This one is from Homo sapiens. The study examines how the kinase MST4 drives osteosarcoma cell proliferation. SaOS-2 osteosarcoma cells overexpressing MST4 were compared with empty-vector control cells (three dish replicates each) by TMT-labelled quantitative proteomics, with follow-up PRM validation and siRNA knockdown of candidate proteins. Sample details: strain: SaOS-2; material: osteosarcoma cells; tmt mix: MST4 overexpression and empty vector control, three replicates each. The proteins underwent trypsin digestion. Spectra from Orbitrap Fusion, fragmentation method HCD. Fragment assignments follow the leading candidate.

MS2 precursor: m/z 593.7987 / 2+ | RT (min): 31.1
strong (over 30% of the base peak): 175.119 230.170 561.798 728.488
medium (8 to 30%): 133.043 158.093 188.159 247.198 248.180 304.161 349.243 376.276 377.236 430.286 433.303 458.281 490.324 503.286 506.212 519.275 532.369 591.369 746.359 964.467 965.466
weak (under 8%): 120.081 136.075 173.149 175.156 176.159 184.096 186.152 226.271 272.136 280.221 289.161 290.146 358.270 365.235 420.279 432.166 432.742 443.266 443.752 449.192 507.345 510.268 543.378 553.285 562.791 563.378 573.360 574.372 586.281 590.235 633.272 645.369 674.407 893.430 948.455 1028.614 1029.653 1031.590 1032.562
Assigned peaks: y1 +R 175.12, y2 +N 289.16, y3 +C[Carbamidomethyl] 449.19, b1 +[TMT6plex]-F 377.24, b2 +L 490.32, b3 +T 591.37, y1-NH3 158.09, y2-NH3 272.14, y3-NH3 432.17, y5-CH4SO 633.27, y6-CH4SO 746.36, b3-H2O 573.36, b4-CH4SO 674.41, a1 349.24, a3 563.38, precursor-CH4SO++ 561.80, imm(F) 120.08, imm(C(cam)) 133.04, whole tag 230.17
Candidates:
  [TMT6plex]-FLTM[Oxidation]C[Carbamidomethyl]NR (98%)
Elemental formula: C47[13C]4H84N13[15N]O14S2
Precursor mass error: -0.8 ppm
Matched intensity: 49%
Cleavages seen: 6 of 6
Source protein: FAS-associated factor 1 (FAF1, Q9UNN5)
Neutral mass: 1185.583 Da
Order not fixed by the main ion series: none